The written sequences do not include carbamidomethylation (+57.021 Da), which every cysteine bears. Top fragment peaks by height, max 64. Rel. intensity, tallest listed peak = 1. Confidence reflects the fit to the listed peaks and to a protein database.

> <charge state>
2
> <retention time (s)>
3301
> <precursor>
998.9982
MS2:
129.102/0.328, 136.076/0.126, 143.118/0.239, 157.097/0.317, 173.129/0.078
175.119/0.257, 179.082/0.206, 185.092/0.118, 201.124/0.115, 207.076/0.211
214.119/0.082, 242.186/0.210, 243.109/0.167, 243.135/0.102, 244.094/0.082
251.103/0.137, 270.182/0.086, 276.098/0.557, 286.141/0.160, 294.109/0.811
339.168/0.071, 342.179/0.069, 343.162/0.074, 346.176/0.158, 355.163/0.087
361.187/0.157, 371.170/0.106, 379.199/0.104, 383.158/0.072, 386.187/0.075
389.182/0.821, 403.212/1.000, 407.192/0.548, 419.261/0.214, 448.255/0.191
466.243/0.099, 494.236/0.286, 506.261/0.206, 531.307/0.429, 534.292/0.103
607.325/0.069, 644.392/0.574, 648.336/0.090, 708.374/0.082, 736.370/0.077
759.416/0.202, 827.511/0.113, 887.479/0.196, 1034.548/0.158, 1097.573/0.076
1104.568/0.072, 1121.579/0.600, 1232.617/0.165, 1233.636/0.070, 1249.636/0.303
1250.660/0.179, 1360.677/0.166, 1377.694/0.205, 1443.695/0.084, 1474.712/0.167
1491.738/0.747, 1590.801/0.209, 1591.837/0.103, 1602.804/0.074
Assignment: [+43.0058]-YSLVNQQSFQDIKPMR
Reliability: firm
Competing matches: none close
Molecular formula: C87H137N25O27S | Share of listed intensity explained: 71% | Observed mass: 1995.982 Da | Order taken from the database: P14-M15
Ion assignments:
136.08  Y immonium
173.13  int. SL-CO
175.12  y1
179.08  a1
201.12  int. SL
207.08  b1
214.12  int. VN
242.19  int. IK
243.11  int. NQ
244.09  int. QD
276.10  b2-H2O
294.11  b2
342.18  int. VNQ
371.17  int. NQQ
379.20  a3
386.19  y3-NH3
389.18  b3-H2O
403.21  y3
407.19  b3
506.26  b4
531.31  y4
644.39  y5
759.42  y6
887.48  y7
1034.55  y8
1121.58  y9
1232.62  y10-NH3
1249.64  y10
1360.68  y11-NH3
1377.69  y11
1474.71  y12-NH3
1491.74  y12
1590.80  y13

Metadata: Species of origin: Homo sapiens. The experiment used HCD for fragmentation.